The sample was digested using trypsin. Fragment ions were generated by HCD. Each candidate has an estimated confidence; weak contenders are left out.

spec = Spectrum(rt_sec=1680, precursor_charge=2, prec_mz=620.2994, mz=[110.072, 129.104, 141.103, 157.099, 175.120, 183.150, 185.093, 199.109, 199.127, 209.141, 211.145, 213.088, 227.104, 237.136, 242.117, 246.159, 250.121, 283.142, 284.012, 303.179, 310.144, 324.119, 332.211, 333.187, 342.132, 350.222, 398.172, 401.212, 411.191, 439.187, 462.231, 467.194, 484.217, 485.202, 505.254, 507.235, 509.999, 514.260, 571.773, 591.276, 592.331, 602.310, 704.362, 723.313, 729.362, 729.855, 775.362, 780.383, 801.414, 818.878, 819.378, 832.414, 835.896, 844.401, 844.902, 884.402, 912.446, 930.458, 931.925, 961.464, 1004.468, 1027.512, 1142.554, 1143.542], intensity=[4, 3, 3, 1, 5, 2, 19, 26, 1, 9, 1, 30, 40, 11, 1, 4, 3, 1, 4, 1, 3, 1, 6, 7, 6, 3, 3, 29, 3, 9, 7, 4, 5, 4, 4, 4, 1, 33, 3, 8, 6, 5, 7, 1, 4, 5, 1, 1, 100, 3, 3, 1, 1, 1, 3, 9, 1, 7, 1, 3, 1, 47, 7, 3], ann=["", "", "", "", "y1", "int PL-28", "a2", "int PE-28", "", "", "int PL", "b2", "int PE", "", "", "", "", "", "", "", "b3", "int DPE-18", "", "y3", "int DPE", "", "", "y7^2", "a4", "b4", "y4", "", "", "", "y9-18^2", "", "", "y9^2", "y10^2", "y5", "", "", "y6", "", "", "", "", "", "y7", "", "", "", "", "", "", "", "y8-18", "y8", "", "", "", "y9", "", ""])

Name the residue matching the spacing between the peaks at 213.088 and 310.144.
The interval measures 97.056 and matches proline (P), residue mass 97.053.

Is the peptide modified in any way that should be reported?
Modifications to report: none.

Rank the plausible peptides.
PDPEPLEEGTR
Probability correct: 0.99
Competing matches: -